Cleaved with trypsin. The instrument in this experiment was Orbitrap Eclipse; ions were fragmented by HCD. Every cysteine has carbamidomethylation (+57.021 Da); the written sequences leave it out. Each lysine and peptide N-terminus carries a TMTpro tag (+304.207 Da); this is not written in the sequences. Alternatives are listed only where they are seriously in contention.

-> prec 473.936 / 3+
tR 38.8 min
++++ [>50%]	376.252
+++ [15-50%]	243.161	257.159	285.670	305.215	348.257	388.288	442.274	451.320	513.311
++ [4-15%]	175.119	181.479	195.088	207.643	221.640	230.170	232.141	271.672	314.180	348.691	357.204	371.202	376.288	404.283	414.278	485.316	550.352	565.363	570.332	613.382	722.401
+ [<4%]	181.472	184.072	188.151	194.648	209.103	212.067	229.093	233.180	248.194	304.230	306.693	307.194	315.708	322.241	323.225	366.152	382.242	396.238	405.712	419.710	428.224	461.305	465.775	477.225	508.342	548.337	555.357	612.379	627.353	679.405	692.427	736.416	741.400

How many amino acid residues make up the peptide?
It contains 8 residues.

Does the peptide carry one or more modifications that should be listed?
No modification to report.

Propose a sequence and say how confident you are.
AHGGNNNK, 0.99

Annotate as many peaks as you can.
195.09	int(HG)
229.09	int(NN)
257.16	b2^2
285.67	b3^2
305.22	tag ion
314.18	b4^2
348.26	a1
366.15	int(HGGN)
371.20	b5^2
376.25	b1
419.71	b6-NH3^2
428.22	b6^2
451.32	y1
485.32	a2
513.31	b2
548.34	y2-NH3
565.36	y2
570.33	b3
627.35	b4
679.41	y3
741.40	b5

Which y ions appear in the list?
y1, y2 and y3.

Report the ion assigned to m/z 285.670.
The peak at m/z 285.670 is assigned to b3^2, which represents the first 3 residues (AHG), charge 2+.